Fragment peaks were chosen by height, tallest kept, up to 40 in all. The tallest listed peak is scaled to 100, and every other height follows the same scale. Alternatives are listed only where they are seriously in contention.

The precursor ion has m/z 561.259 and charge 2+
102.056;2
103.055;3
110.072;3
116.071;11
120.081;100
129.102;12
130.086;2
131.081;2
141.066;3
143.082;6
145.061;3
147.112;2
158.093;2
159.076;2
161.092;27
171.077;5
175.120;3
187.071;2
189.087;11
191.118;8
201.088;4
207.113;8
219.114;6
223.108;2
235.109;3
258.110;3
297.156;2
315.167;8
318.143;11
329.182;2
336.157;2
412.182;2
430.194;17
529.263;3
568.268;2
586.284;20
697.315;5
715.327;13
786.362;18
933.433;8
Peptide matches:
1) TSFAEGVDN[-17.0265]AK: favoured, 75%
Peak assignments:
102.056: E immonium
120.081: F immonium
129.102: y1-H2O
130.086: y1-NH3
147.112: y1
159.076: int(EG-CO)
161.092: a2
171.077: b2-H2O
187.071: int(EG)
189.087: b2
191.118: int(FA-CO)
201.088: int(AE)
207.113: int(SF-CO)
219.114: int(FA)
235.109: int(SF)
258.110: int(AEG)
297.156: y3-H2O
315.167: y3
318.143: b3-H2O
336.157: b3
412.182: y4-H2O
430.194: y4
529.263: y5
568.268: y6-H2O
586.284: y6
697.315: y7-H2O
715.327: y7
786.362: y8
933.433: y9

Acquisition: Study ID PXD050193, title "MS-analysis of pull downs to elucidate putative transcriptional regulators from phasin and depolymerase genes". Sampled organism(s): Cupriavidus necator H16. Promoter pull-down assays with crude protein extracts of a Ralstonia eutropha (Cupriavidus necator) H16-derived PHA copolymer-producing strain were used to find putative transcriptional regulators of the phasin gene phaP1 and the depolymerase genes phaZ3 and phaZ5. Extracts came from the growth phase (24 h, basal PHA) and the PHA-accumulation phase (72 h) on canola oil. The sample: strain: Re2058/pCB113 (derived from H16); material: promoter pull-down eluate from crude protein extract; medium: mineral salts medium with canola oil and urea; treatment: promoter DNA pull-down. The enzyme used for digestion was trypsin. Data acquired on Q Exactive HF. Charge deconvolution was applied to those fragments whose charge was readable.